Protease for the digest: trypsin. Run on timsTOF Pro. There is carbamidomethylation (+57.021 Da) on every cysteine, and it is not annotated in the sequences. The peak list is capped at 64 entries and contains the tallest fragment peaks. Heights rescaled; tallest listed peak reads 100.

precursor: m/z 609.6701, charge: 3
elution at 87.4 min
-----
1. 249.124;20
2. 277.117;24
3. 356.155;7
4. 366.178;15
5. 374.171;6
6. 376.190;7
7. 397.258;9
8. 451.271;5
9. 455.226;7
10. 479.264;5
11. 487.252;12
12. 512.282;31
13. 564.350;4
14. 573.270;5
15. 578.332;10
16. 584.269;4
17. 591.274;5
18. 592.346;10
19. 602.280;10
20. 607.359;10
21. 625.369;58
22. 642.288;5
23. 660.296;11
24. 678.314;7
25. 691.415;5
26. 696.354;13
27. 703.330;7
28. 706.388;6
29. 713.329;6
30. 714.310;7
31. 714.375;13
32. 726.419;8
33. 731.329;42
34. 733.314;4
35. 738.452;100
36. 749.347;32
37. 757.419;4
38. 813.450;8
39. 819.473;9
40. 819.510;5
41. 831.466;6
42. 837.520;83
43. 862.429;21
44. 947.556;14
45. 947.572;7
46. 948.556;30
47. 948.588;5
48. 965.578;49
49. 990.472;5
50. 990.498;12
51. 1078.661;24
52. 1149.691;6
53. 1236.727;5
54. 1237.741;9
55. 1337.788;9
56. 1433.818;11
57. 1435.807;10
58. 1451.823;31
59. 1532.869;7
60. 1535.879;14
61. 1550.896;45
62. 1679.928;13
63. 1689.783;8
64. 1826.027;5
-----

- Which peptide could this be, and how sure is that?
  FEVNTSAIQVLIDHIK, probability 99%

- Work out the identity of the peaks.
  397.258 -> y3+ +HIK, 512.282 -> y4+ +D, 625.369 -> y5+ +I, 738.452 -> y6+ +L, 837.520 -> y7+ +V, 965.578 -> y8+ +Q, 1078.661 -> y9+ +I, 1149.691 -> y10+ +A, 1236.727 -> y11+ +S, 1337.788 -> y12+ +T, 1451.823 -> y13+ +N, 726.419 -> y13++, 1550.896 -> y14+ +V, 1679.928 -> y15+ +E, 277.117 -> b2+ +FE, 376.190 -> b3+ +V, 591.274 -> b5+ +NT, 678.314 -> b6+ +S, 749.347 -> b7+ +A, 862.429 -> b8+ +I, 990.498 -> b9+ +Q, 607.359 -> y5-H2O+, 819.510 -> y7-H2O+, 947.572 -> y8-H2O+, 948.556 -> y8-NH3+, 1433.818 -> y13-H2O+, 1532.869 -> y14-H2O+, 831.466 -> y15-H2O++, 573.270 -> b5-H2O+, 660.296 -> b6-H2O+, 731.329 -> b7-H2O+, 249.124 -> a2+, 366.178 -> int IDH, 479.264 -> int LIDH

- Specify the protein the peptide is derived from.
  Clathrin heavy chain (EDS130_LOCUS14754, A0A814GMG4, Adineta ricciae), residues 1075 to 1090 (other genes whose proteins hold it: 17).